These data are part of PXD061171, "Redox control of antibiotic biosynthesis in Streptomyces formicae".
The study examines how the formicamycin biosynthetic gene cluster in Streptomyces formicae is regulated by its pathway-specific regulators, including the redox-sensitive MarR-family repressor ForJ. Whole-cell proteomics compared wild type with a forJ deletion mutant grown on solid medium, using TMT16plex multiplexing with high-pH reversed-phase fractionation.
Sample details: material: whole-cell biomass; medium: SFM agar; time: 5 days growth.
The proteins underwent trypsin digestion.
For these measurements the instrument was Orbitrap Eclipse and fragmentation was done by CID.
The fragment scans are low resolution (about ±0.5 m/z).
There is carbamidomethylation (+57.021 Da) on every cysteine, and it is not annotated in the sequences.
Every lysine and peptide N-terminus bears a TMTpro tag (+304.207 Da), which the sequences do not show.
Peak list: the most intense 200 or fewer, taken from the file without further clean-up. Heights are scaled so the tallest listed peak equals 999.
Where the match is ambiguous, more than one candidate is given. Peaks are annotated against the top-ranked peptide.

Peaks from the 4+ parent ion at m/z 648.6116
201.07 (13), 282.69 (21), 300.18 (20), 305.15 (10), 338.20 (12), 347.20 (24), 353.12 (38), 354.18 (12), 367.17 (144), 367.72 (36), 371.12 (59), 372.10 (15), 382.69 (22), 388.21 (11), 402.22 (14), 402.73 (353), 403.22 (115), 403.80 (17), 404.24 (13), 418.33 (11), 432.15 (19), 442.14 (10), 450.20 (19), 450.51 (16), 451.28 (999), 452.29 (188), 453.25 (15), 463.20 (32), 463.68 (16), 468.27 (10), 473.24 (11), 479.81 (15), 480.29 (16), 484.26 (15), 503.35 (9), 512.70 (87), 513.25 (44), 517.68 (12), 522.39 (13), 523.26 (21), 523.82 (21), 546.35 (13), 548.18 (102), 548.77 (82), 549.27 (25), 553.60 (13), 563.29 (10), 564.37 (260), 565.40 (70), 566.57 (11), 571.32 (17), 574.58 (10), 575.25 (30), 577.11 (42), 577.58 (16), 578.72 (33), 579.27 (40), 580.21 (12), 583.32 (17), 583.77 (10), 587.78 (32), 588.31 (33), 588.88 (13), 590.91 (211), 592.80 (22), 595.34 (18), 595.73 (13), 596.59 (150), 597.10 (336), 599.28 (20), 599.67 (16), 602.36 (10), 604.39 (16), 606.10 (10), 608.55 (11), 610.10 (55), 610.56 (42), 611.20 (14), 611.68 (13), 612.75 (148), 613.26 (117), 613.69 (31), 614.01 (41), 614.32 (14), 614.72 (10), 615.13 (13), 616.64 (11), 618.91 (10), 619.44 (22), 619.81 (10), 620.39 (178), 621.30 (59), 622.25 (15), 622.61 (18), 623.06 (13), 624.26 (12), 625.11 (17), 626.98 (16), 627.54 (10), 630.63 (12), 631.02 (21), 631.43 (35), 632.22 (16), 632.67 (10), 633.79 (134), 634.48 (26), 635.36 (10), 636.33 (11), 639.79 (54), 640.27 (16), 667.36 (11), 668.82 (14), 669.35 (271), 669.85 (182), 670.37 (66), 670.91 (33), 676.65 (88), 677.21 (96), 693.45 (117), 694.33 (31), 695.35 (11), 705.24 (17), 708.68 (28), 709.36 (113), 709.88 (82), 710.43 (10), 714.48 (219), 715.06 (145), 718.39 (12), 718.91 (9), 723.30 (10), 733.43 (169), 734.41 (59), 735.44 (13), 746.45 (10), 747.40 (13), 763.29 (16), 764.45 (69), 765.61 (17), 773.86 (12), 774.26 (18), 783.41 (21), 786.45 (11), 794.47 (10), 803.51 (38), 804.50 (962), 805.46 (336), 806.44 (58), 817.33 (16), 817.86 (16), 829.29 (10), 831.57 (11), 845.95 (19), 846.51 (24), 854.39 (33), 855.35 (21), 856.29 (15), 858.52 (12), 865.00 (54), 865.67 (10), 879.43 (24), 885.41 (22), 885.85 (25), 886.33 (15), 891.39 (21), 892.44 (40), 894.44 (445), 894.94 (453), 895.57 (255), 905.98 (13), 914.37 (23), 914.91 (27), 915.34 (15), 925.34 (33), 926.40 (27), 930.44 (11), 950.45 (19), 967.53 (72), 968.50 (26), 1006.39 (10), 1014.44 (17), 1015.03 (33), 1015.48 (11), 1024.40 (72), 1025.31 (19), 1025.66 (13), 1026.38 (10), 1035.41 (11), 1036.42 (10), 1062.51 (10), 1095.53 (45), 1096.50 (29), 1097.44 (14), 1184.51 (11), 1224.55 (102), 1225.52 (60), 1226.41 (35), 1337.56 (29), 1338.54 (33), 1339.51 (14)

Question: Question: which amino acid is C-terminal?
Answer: Lysine, written K.

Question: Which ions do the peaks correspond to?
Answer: y1 at 451.28, y2 at 564.37, y3 at 693.45, y4 at 764.45, y10(2+) at 709.36, y14(2+) at 894.94, b3 at 620.39, b4 at 733.43, b5 at 804.50, b5(2+) at 402.73, b9(2+) at 587.78, b14(2+) at 865.00, y1 isotope at 452.29, y2 isotope at 565.40, b3 isotope at 621.30, y3 isotope at 694.33, b4 isotope at 734.41, y4 isotope at 765.61, b5 isotope at 805.46

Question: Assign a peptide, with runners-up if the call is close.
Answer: VSELAPGSEPWEAAVAELK
Certainty: secure

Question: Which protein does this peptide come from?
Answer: Uncharacterized protein (KY5_5263c, A0A291QEZ6), residues 84 to 102.